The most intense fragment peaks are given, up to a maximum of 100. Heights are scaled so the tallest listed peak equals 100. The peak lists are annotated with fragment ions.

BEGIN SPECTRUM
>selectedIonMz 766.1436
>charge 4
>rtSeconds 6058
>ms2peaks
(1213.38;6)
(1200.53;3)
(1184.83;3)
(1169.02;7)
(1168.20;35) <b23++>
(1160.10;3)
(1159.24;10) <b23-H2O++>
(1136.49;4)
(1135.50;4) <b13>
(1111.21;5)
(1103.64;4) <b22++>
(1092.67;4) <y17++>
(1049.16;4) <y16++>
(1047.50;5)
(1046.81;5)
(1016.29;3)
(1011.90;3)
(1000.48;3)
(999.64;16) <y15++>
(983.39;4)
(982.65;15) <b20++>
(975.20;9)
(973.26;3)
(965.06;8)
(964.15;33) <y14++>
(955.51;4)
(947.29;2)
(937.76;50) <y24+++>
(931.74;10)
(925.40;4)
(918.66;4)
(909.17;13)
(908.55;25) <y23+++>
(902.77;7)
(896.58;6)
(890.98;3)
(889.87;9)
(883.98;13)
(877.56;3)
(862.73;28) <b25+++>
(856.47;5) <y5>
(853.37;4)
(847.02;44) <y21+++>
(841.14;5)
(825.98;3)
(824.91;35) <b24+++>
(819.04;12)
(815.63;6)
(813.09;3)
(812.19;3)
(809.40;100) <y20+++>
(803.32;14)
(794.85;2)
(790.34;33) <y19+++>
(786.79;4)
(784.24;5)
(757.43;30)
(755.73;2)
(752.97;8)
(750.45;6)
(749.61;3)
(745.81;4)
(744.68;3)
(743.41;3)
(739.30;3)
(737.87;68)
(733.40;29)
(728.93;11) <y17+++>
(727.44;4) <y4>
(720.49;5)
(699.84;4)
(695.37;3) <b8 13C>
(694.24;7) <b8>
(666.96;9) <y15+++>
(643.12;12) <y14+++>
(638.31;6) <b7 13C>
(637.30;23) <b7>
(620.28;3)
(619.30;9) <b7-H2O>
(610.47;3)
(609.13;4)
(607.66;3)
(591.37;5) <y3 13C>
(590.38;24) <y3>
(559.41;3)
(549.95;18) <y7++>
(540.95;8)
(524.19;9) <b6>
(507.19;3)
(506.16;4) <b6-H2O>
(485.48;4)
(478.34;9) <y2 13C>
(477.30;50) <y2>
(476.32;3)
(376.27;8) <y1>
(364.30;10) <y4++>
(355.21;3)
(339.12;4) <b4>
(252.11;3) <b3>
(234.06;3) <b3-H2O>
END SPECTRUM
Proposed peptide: GGHSGQLGPSSVAPSFRPEDELEHLTK(+229.16) 99%
Mods: a TMT 6/10/11-plex tag on K27; Molecular formula: C130[13C]4H210N37[15N]O44; Calculated mass: 3060.5468 Da; Backbone bonds with an ion: 15 of 26; From protein: Lipoma-preferred partner (LPP, Q93052); Species: Homo sapiens; Precursor neutral mass: 3060.545 Da

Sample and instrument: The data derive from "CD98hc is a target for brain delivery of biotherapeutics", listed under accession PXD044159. The origin of the sample is Homo sapiens. The digesting enzyme was trypsin. Fragmentation by CID; spectra measured on Orbitrap Fusion. Low-resolution MS/MS; allow 0.5 m/z on fragment masses.